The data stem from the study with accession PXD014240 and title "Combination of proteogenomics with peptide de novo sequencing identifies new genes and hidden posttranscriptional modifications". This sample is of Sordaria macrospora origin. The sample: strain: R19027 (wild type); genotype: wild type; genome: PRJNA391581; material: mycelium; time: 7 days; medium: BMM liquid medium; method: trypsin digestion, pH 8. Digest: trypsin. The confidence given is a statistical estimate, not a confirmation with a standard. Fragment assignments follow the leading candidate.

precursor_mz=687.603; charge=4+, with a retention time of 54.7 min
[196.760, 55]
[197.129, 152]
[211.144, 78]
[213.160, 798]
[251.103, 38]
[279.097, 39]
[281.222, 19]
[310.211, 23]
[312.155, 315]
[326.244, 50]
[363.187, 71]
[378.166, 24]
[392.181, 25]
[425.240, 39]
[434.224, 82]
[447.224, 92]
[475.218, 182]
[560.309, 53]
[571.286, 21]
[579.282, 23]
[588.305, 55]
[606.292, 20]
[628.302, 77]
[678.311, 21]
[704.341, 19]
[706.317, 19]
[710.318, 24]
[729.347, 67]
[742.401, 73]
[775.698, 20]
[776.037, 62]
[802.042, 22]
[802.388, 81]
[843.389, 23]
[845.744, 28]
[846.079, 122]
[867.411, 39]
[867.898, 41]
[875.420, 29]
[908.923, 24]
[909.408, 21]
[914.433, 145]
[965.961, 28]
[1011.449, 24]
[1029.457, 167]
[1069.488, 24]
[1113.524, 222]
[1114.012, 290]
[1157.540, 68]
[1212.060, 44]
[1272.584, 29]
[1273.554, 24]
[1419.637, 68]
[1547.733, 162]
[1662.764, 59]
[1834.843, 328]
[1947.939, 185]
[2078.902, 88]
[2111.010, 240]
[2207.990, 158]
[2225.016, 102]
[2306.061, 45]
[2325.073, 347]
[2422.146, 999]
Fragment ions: int(PV) (197.13) | int(LP) (211.14) | b2 (213.16) | int(DY-CO) (251.10) | int(DY) (279.10) | int(VLP) (310.21) | int(PVD) (312.16) | b3 (326.24) | y3 (363.19) | int(VDY) (378.17) | int(DYI) (392.18) | int(LPVD) (425.24) | y4 (434.22) | int(PVDY) (475.22) | y5 (571.29) | y11 2+ (579.28) | int(PVDYI) (588.31) | y22 4+ (606.29) | y6 (628.30) | y19 3+ (704.34) | y13 2+ (710.32) | y7 (729.35) | y21 3+ (775.70) | y8 (843.39) | y23 3+ (845.74) | y16 2+ (867.41) | y17-H2O 2+ (908.92) | y17-NH3 2+ (909.41) | y9 (914.43) | y18-NH3 2+ (965.96) | y10-H2O (1011.45) | y10 (1029.46) | y20 2+ (1113.52) | y11 (1157.54) | y12 (1272.58) | y13 (1419.64) | y14 (1547.73) | y15 (1662.76) | y17 (1834.84) | y18 (1947.94) | y19 (2111.01) | y20-H2O (2207.99) | y21 (2325.07) | y22 (2422.15)
Top hit: IVLPVDYITADKFDKDANTGHATDK [99%]
Elemental formula: C122H191N31O41
Calculated mass: 2746.3814 Da
From protein: Phosphoglycerate kinase (SMACR_03048, A0A8S8ZW14)
Protein positions: 280-304
Measured neutral mass: 2746.383 Da